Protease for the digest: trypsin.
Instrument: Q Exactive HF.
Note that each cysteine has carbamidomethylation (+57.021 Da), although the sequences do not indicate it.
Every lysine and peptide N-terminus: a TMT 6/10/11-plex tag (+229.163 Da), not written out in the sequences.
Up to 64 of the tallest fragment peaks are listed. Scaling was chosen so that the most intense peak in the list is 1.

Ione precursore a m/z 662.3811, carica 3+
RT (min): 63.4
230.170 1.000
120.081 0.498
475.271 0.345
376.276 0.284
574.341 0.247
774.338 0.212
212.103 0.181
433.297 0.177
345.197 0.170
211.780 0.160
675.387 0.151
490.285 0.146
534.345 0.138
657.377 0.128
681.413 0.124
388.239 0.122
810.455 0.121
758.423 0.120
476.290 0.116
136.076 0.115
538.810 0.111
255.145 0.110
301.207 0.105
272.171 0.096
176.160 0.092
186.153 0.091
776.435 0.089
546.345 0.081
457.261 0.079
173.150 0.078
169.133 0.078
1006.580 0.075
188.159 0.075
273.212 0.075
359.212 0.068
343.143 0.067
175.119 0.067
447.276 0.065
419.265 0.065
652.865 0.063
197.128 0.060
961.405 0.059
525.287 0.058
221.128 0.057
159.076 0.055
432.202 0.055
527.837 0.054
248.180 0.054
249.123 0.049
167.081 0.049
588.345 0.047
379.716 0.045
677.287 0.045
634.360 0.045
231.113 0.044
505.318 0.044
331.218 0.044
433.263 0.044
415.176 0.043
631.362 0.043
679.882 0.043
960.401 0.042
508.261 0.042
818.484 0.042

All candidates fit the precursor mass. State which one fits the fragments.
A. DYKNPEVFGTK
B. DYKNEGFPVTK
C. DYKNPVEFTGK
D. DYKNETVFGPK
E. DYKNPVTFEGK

Choose C, DYKNPVEFTGK.

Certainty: almost certain
Peak identities:
120.08  F immonium
136.08  Y immonium
230.17  whole tag
345.20  b1
376.28  y1
433.26  b3(2+)
433.30  y2
490.29  b4(2+)
508.26  b2
534.35  y3
538.81  b5(2+)
588.35  b6(2+)
652.87  b7(2+)
681.41  y4
810.46  y5
1006.58  y7